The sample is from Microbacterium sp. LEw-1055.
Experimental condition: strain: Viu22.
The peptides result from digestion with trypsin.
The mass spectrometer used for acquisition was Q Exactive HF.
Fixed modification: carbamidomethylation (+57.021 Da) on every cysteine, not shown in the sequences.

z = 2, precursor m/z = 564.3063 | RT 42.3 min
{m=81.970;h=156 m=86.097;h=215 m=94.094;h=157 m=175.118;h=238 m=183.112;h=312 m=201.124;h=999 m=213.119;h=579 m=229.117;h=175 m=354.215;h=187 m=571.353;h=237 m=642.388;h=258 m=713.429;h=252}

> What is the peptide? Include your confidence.
EVADAASIPVR
ID confidence: confident

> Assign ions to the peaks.
Imm-L/I 86.097
y1 175.118
a2 201.124
b2 229.117
y3-17 354.215
y5 571.353
y6 642.388
y7 713.429